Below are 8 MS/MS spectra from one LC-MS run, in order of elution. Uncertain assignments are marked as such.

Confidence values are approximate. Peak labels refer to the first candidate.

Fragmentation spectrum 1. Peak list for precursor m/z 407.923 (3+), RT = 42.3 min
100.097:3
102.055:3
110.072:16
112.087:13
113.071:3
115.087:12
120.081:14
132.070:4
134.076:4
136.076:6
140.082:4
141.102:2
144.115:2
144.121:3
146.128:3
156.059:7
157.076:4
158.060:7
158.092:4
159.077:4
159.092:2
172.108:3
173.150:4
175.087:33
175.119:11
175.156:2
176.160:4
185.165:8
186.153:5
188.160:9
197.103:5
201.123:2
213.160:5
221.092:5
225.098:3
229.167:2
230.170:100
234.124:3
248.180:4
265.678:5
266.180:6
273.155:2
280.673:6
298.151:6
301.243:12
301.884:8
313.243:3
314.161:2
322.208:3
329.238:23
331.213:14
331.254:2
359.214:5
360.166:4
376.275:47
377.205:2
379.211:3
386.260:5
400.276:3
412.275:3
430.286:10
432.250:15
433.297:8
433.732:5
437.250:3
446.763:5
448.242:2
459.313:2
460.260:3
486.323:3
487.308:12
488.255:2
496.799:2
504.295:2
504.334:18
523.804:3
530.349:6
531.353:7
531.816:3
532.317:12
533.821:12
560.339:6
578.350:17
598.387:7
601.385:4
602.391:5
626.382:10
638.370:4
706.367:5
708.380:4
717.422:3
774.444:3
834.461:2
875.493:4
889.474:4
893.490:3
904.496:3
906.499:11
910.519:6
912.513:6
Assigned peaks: y1 +K[+229.1629] at 376.275, y2 +Q at 504.334, y6 2+ at 446.763, b1 +[+229.1629]-V at 329.238, b2 +T at 430.286, y2-H2O at 486.323, y2-NH3 at 487.308, b2-H2O at 412.275, a1 at 301.243, intact tag at 230.170
Proposed peptides:
1. [+229.1629]-VTLSSQK[+229.1629] at M+1, probability 85%
2. other, probability 15%
Elemental formula: C48[13C]8H99N11[15N]2O16
Theoretical neutral mass: 1219.7542 Da
Share of listed intensity explained: 32%
Cleavages seen: 4 of 6
Precursor neutral mass: 1220.747 Da (M+1 peak)

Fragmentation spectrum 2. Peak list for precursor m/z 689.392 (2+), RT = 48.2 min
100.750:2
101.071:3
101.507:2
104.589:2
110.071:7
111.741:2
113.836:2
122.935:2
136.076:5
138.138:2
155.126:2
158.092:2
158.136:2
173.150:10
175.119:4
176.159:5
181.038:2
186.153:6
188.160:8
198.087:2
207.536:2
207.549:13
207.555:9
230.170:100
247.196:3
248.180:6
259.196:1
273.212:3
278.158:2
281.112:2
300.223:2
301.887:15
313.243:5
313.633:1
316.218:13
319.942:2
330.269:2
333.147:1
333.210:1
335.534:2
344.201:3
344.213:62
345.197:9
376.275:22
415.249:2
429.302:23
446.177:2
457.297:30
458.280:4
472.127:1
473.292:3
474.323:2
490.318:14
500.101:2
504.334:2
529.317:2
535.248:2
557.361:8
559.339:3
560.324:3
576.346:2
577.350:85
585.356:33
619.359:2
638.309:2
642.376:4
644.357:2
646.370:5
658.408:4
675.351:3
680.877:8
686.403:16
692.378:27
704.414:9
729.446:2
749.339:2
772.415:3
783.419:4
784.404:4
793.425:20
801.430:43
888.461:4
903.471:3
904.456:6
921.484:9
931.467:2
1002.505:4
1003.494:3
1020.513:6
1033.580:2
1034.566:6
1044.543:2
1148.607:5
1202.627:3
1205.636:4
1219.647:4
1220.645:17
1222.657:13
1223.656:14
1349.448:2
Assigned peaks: y1 +K[+229.1629] at 376.275, y2 +N at 490.318, y3 +S at 577.350, y4 +N[+0.9840] at 692.378, y5 +T at 793.425, y6 +Q at 921.484, y7 +I at 1034.566, b1 +[+229.1629]-N at 344.213, b2 +I at 457.297, b3 +Q at 585.356, b4 +T at 686.403, b5 +N[+0.9840] at 801.430, b6 +S at 888.461, b7 +N at 1002.505, y2-NH3 at 473.292, y3-H2O at 559.339, y3-NH3 at 560.324, y4-NH3 at 675.351, y6-H2O at 903.471, y6-NH3 at 904.456, b5-H2O at 783.419, b5-NH3 at 784.404, a1 at 316.218, a2 at 429.302, a3 at 557.361, a4 at 658.408, prec-NH3 2+ at 680.877, Imm-Q at 101.071, intact tag at 230.170
Proposed peptides:
1. [+229.1629]-NIQTN[+0.9840]SNK[+229.1629], probability 99%
Elemental formula: C52[13C]8H102N14[15N]2O20
Theoretical neutral mass: 1376.7665 Da
Share of listed intensity explained: 67%
Cleavages seen: 7 of 7
Precursor neutral mass: 1376.769 Da

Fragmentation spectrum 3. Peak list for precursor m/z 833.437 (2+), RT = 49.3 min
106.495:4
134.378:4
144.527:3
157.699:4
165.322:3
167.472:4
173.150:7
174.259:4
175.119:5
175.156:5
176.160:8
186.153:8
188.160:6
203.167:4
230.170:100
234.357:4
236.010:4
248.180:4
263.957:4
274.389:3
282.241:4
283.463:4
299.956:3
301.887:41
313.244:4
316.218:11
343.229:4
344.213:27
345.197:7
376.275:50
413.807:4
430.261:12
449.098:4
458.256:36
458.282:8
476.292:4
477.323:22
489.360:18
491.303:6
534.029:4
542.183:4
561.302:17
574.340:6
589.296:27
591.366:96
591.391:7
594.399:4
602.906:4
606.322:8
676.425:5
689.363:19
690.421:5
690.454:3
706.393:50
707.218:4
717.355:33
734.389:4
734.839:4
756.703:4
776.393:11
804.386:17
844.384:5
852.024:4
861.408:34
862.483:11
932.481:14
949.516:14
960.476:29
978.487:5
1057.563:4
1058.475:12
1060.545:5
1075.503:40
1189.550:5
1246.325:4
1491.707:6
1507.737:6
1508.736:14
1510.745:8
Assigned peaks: y1 +K[+229.1629] at 376.275, y2 +T at 477.323, y3 +N at 591.366, y4 +N[+0.9840] at 706.393, y6 +GV at 862.483, y7 +S at 949.516, b1 +[+229.1629]-N at 344.213, b2 +N at 458.256, b3 +M at 589.296, b4 +Q at 717.355, b5 +S at 804.386, b6 +G at 861.408, b7 +V at 960.476, b8 +N[+0.9840] at 1075.503, b9 +N at 1189.550, y3-NH3 at 574.340, y4-NH3 at 689.363, y7-NH3 at 932.481, y8-NH3 at 1060.545, b6-NH3 at 844.384, b8-NH3 at 1058.475, a1 at 316.218, a2 at 430.261, a3 at 561.302, a5 at 776.393, intact tag at 230.170
Proposed peptides:
1. [+229.1629]-NNMQSGVN[+0.9840]NTK[+229.1629], probability 99%
Elemental formula: C62[13C]8H118N18[15N]2O24S
Theoretical neutral mass: 1664.8558 Da
Share of listed intensity explained: 69%
Cleavages seen: 10 of 10
Precursor neutral mass: 1664.859 Da

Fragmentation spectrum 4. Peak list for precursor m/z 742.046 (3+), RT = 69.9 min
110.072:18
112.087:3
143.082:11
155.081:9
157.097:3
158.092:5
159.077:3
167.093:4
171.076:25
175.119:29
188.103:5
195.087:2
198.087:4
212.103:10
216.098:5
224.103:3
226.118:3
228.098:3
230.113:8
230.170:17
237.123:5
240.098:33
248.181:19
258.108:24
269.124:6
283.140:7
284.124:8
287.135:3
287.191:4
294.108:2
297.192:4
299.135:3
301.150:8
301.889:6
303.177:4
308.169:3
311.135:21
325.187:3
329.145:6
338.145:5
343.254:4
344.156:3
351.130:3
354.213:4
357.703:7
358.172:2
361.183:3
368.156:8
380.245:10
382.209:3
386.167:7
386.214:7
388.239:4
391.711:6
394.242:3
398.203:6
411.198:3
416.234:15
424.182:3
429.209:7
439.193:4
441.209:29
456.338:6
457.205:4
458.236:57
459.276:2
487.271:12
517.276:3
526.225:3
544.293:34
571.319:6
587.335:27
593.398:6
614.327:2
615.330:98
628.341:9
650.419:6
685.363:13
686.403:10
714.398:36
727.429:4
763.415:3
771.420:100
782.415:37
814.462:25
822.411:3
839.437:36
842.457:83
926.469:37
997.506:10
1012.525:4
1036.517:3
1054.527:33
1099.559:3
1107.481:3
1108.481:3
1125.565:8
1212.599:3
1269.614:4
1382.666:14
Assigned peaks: y1 +R at 175.119, y3 +GE at 361.183, y4 +P at 458.236, y5 +L at 571.319, y6 +G at 628.341, y7 +G at 685.363, y8 +P at 782.415, y8 2+ at 391.711, y9 +G at 839.437, y10 +S at 926.469, y11 +A at 997.506, y12 +G at 1054.527, y13 +A at 1125.565, y14 +S at 1212.599, y15 +G at 1269.614, y16 +P[+15.9949] at 1382.666, b1 +[+229.1629]-G at 287.191, b2 +E at 416.234, b3 +A at 487.271, b4 +G at 544.293, b5 +A at 615.330, b6 +V at 714.398, b7 +G at 771.420, b8 +A at 842.457, b10 +P[+15.9949]G at 1012.525, b11 +S at 1099.559, y1-NH3 at 158.092, y2-NH3 at 287.135, y3-NH3 at 344.156, y4-NH3 at 441.209, y9-NH3 at 822.411, y12-H2O at 1036.517, a2 at 388.239, a3 at 459.276, a5 at 587.335, a6 at 686.403, a8 at 814.462, internal P[+15.9949]G-CO at 143.082, internal GP at 155.081, internal VG at 157.097, internal SA at 159.077, internal P[+15.9949]G at 171.076, internal GSA-H2O at 198.087, internal GPG at 212.103, internal GSA at 216.098, internal EAG-H2O at 240.098, internal EAG at 258.108, internal GPGG at 269.124, internal PGE at 284.124, internal GAP[+15.9949]G at 299.135, internal PGGL at 325.187, internal EAGA at 329.145, internal P[+15.9949]GSAG at 386.167, internal P[+15.9949]GSAGA at 457.205, Imm-R-NH3 at 112.087, intact tag at 230.170
Proposed peptides:
1. [+229.1629]-GEAGAVGAP[+15.9949]GSAGASGPGGLPGER, probability 90%
Elemental formula: C89[13C]4H151N28[15N]O34
Theoretical neutral mass: 2223.1083 Da
Share of listed intensity explained: 80%
Cleavages seen: 22 of 23
Precursor neutral mass: 2223.116 Da

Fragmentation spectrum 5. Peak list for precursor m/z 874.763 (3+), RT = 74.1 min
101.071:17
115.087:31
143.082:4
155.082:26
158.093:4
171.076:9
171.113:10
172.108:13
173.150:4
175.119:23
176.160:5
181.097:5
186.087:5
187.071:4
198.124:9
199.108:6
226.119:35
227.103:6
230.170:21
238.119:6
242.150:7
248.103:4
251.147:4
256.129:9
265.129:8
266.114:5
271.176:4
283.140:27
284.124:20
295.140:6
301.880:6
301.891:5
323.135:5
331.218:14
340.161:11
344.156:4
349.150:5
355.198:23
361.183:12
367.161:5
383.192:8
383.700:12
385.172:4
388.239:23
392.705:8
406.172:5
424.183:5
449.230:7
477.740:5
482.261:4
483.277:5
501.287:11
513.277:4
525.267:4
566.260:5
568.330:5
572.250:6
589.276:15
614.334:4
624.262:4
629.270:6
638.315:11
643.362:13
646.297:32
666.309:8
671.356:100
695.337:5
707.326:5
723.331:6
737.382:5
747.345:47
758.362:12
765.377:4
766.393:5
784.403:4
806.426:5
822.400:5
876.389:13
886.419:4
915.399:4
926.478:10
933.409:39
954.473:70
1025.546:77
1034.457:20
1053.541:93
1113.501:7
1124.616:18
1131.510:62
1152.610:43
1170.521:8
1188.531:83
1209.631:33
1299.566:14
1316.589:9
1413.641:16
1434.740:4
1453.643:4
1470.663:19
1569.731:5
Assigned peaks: y1 +R at 175.119, y3 +GE at 361.183, y3 2+ at 181.097, y5 +PM at 589.276, y5 2+ at 295.140, y6 +G at 646.297, y7 +T at 747.345, y8 +E at 876.389, y9 +G at 933.409, y10 +T at 1034.457, y11 +P at 1131.510, y11 2+ at 566.260, y12 +G at 1188.531, y13 +Q at 1316.589, y14 +P at 1413.641, y14 2+ at 707.326, y15 +G at 1470.663, y16 +V at 1569.731, b1 +[+229.1629]-T at 331.218, b2 +G at 388.239, b3 +P[+15.9949] at 501.287, b4 +P[+15.9949] at 614.334, b5 +G at 671.356, b6 +P[+15.9949] at 784.403, b8 +P[+15.9949]G at 954.473, b9 +V at 1053.541, b10 +V at 1152.610, b11 +G at 1209.631, b13 +PQ at 1434.740, y1-NH3 at 158.093, y3-NH3 at 344.156, y5-NH3 at 572.250, y6-NH3 at 629.270, y9-H2O at 915.399, y11-H2O at 1113.501, y12-H2O at 1170.521, y13-NH3 at 1299.566, y15-NH3 at 1453.643, b3-H2O at 483.277, b6-H2O at 766.393, a5 at 643.362, a8 at 926.478, a9 at 1025.546, a10 at 1124.616, internal GP[+15.9949]-CO at 143.082, internal GP at 155.082, internal GP[+15.9949] at 171.076, internal PT-CO at 171.113, internal QG at 186.087, internal GE at 187.071, internal PQ-CO at 198.124, internal PT at 199.108, internal PQ at 226.119, internal P[+15.9949]P[+15.9949] at 227.103, internal GPT-H2O at 238.119, internal GPT at 256.129, internal GPQ at 283.140, internal GP[+15.9949]P[+15.9949] at 284.124, internal GPQG at 340.161, internal P[+15.9949]P[+15.9949]GV at 383.192, internal PTGE at 385.172, internal P[+15.9949]P[+15.9949]GVV at 482.261, Imm-Q at 101.071, intact tag at 230.170
Proposed peptides:
1. [+229.1629]-TGP[+15.9949]P[+15.9949]GP[+15.9949]P[+15.9949]GVVGPQGPTGETGPMGER, probability 75%
2. other, probability 25%
Precursor neutral mass: 2621.267 Da

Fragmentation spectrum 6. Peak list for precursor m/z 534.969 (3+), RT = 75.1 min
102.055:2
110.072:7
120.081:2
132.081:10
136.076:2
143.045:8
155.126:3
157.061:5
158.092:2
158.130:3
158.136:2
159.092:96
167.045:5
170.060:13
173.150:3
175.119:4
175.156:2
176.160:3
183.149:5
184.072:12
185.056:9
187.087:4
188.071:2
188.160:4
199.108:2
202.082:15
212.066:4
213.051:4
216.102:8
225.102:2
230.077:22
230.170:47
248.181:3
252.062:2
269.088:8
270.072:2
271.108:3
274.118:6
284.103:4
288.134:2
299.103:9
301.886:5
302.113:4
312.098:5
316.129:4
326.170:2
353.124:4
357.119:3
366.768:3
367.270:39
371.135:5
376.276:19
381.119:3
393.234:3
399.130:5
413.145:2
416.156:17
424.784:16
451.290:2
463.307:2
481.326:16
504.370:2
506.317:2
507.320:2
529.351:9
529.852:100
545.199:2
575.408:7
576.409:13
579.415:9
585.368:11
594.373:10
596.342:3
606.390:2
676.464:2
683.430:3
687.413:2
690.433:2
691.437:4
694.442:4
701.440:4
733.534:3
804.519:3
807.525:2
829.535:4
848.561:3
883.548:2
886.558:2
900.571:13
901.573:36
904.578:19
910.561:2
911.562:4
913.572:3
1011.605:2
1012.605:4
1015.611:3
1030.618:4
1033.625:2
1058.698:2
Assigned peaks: y1 +K[+229.1629] at 376.276, y2 +K[+229.1629] at 733.534, y2 2+ at 367.270, y3 +D at 848.561, y3 2+ at 424.784, y4 2+ +L at 481.326, y5 +P at 1058.698, y5 2+ at 529.852, y6 2+ +E at 594.373, y7 2+ +W at 687.413, b2 +ND at 230.077, b3 +W at 416.156, b4 +E at 545.199, y6-H2O 2+ at 585.368, b2-H2O at 212.066, b2-NH3 at 213.051, b3-NH3 at 399.130, a2 at 202.082, internal DW-CO at 274.118, internal WE-CO at 288.134, internal DW at 302.113, internal WE at 316.129, internal PLD at 326.170, internal PLDK[+229.1629] at 683.430, Imm-E at 102.055, Imm-W at 159.092, intact tag at 230.170
Proposed peptides:
1. NDWEPLDK[+229.1629]K[+229.1629], probability 99%
Elemental formula: C67[13C]8H117N15[15N]2O21
Theoretical neutral mass: 1601.8819 Da
Share of listed intensity explained: 56%
Cleavages seen: 7 of 8
Precursor neutral mass: 1601.885 Da

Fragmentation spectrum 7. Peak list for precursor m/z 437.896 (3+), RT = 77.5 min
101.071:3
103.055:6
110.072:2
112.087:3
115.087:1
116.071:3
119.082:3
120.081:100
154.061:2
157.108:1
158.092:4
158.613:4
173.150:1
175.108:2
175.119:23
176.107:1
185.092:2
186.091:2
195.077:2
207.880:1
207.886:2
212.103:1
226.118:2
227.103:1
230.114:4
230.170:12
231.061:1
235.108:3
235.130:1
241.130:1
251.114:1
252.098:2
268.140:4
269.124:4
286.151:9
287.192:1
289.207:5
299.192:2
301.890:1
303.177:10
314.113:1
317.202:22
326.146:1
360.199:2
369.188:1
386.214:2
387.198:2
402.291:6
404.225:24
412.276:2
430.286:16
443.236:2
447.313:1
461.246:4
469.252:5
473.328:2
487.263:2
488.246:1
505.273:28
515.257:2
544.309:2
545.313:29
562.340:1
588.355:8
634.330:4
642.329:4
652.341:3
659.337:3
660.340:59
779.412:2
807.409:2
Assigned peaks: y1 +R at 175.119, y2 +Q at 303.177, y3 +T at 404.225, y4 +T at 505.273, y5 +F at 652.341, b1 +[+229.1629]-S at 317.202, b2 +L at 430.286, b3 +N[+0.9840] at 545.313, b4 +D at 660.340, b5 +F at 807.409, y1-H2O at 157.108, y1-NH3 at 158.092, y2-NH3 at 286.151, y3-H2O at 386.214, y3-NH3 at 387.198, y4-H2O at 487.263, y4-NH3 at 488.246, y5-H2O at 634.330, b2-H2O at 412.276, b4-H2O at 642.329, a1 at 289.207, a2 at 402.291, a5 at 779.412, internal TQ-H2O at 212.103, internal TQ at 230.114, internal N[+0.9840]D at 231.061, Imm-Q at 101.071, Imm-R-NH3 at 112.087, Imm-F at 120.081, intact tag at 230.170
Proposed peptides:
1. [+229.1629]-SLN[+0.9840]DFTTQR, probability 99%
Elemental formula: C53[13C]4H91N14[15N]O20
Theoretical neutral mass: 1310.6669 Da
Share of listed intensity explained: 80%
Cleavages seen: 8 of 8
Precursor neutral mass: 1310.666 Da

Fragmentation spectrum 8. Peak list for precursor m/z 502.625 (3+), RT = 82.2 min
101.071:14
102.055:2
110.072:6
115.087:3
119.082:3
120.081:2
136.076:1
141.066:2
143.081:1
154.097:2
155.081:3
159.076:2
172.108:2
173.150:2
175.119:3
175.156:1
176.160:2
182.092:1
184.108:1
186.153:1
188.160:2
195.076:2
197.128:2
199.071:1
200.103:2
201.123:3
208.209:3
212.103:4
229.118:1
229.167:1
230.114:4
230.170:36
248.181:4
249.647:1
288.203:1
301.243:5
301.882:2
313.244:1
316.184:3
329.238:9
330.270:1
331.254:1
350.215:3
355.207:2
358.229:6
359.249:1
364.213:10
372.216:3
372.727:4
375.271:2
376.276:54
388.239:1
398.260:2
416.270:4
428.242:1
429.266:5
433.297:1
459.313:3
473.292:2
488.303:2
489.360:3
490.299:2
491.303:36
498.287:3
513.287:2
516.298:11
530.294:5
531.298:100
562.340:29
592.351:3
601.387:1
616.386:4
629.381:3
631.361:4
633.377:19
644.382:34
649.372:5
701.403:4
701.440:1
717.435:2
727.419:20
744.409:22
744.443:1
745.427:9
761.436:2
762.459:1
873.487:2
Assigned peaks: y1 +K[+229.1629] at 376.276, y2 +N[+0.9840] at 491.303, y3 +A at 562.340, y4 +A at 633.377, y5 +Q at 761.436, b1 +[+229.1629]-V at 329.238, b2 +S at 416.270, b3 +D at 531.298, b4 +L at 644.382, b5 +T at 745.427, b6 +Q at 873.487, y1-NH3 at 359.249, y2-H2O at 473.292, y5-NH3 at 744.409, b2-H2O at 398.260, b3-H2O at 513.287, b5-H2O at 727.419, a1 at 301.243, a4 at 616.386, a5 at 717.435, internal AA-CO at 115.087, internal AA at 143.081, internal QA-CO at 172.108, internal QA at 200.103, internal DL-CO at 201.123, internal TQ-H2O at 212.103, internal DL at 229.118, internal TQ at 230.114, Imm-Q at 101.071, intact tag at 230.170
Proposed peptides:
1. [+229.1629]-VSDLTQAAN[+0.9840]K[+229.1629], probability 99%
Elemental formula: C59[13C]8H114N14[15N]2O22
Theoretical neutral mass: 1504.8503 Da
Share of listed intensity explained: 74%
Cleavages seen: 9 of 9
Precursor neutral mass: 1504.853 Da

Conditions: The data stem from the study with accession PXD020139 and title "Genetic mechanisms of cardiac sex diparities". Organism of origin: Mus musculus. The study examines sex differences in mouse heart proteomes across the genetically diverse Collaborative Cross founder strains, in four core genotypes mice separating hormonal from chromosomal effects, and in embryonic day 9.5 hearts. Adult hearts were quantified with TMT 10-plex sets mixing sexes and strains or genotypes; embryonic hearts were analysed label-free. Hearts lysed with or without subcellular fractionation, reduced (TCEP), alkylated (CAM), methanol/chloroform precipitated, trypsin digested, TMT 10-plex labelled (adult) or label-free (e9.5), StageTip or high-pH reversed-phase fractionated into 10 fractions, LC-MS/MS on Q Exactive HF. Conditions of this sample: material: heart; mixed conditions: sexes and strains or genotypes in one TMT set; fraction: 3. Enzymatic digestion was performed using trypsin. Acquisition: HCD on Q Exactive HF.